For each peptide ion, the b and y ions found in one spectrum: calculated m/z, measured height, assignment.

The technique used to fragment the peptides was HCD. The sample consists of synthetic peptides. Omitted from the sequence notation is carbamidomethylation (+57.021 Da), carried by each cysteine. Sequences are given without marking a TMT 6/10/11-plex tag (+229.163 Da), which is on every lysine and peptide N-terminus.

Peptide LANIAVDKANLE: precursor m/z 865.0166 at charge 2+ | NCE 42
343.254	62% (b1)
414.291	48% (b2)
528.334	100% (b3)
641.418	50% (b4)
642.408	21% (b8++)
658.375	5% (y10++)
677.927	7% (b9++)
712.456	55% (b5)
734.948	18% (b10++)
791.490	2% (b11++)
803.482	38% (y5)
811.524	18% (b6)
918.509	15% (y6)
926.551	44% (b7)
1017.578	9% (y7)
1088.615	15% (y8)
1201.699	5% (y9)
1315.742	4% (y10)
1386.779	6% (y11)

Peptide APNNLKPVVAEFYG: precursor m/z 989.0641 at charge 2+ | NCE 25
239.103	3% (y2)
301.207	36% (b1)
386.171	2% (y3)
512.303	2% (b3)
586.251	1% (y5)
597.374	2% (b7++)
626.346	3% (b4)
646.908	18% (b8++)
696.442	42% (b9++)
731.961	27% (b10++)
739.430	6% (b5)
796.482	81% (b11++)
838.964	12% (y13++)
870.016	100% (b12++)
881.440	13% (y8)
951.548	84% (b13++)
1096.688	19% (b6)
1238.698	3% (y9)
1351.782	1% (y10)
1391.877	2% (b9)
1676.921	7% (y13)

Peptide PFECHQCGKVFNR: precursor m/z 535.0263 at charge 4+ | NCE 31
175.119	21% (y1)
289.162	2% (y2)
413.227	5% (y8+++)
436.230	5% (y3)
446.782	2% (y5++)
450.715	16% (b5++)
458.914	26% (y9+++)
474.291	9% (b2)
475.293	28% (y6++)
512.257	46% (y10+++)
514.745	28% (b6++)
555.308	99% (y7++)
567.958	10% (b10+++)
594.760	5% (b7++)
603.334	51% (b3)
616.981	4% (b11+++)
619.337	100% (y8++)
654.995	14% (b12+++)
687.867	20% (y9++)
763.365	42% (b4)
767.882	5% (y10++)
832.403	4% (y11++)
900.424	12% (b5)
905.938	4% (y12++)

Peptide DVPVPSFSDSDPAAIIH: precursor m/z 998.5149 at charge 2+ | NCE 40
156.077	100% (y1)
269.161	33% (y2)
345.197	75% (b1)
382.245	5% (y3)
444.266	55% (b2)
453.282	4% (y4)
541.318	32% (b3)
621.372	7% (y6)
640.387	86% (b4)
824.472	7% (b6)
971.540	5% (b7)
1058.572	1% (b8)
1173.599	5% (b9)
1260.631	1% (b10)
1375.658	14% (b11)
1543.748	1% (b13)
1614.785	1% (b14)

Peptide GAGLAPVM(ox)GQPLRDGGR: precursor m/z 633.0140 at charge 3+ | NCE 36
175.119	19% (y1)
232.140	1% (y2)
280.649	1% (y5++)
287.192	7% (b1)
289.162	82% (y3)
358.229	6% (b2)
385.717	7% (y7++)
404.189	14% (y4)
415.250	11% (b3)
449.746	2% (y8++)
478.257	9% (y9++)
528.334	35% (b4)
599.371	100% (b5)
649.835	2% (y12++)
696.424	2% (b6)
747.427	2% (b13++)
770.427	7% (y7)
795.493	18% (b7)
804.940	18% (b14++)
805.925	8% (y16++)
861.962	5% (b16++)
955.507	2% (y9)
999.549	2% (b9)
1127.608	1% (b10)

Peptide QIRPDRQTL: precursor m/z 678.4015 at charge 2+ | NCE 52
132.102	10% (y1)
233.150	6% (y2)
358.229	100% (b1)
420.250	18% (b5++)
471.313	34% (b2)
498.301	8% (b6++)
517.309	19% (y4)
562.330	2% (b7++)
627.414	2% (b3)
729.389	6% (y6)
839.494	10% (b5)

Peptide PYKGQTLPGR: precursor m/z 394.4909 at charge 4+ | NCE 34
165.100	12% (y3++)
175.119	34% (y1)
232.140	8% (y2)
329.193	100% (y3)
424.276	28% (b3++)
442.277	14% (y4)
452.786	19% (b4++)
490.286	4% (b2)
516.816	25% (b5++)
543.325	36% (y5)
567.340	20% (b6++)
623.882	2% (b7++)
671.383	4% (y6)
728.405	4% (y7)

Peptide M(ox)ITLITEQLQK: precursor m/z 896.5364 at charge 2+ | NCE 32
376.276	74% (y1)
377.206	47% (b1)
490.290	26% (b2)
504.334	54% (y2)
591.337	25% (b3)
617.418	36% (y3)
704.421	35% (b4)
745.477	42% (y4)
817.505	36% (b5)
874.520	46% (y5)
918.553	9% (b6)
975.567	100% (y6)
1047.596	10% (b7)
1088.651	58% (y7)
1175.654	11% (b8)
1201.735	39% (y8)
1288.738	8% (b9)
1302.783	43% (y9)
1415.867	28% (y10)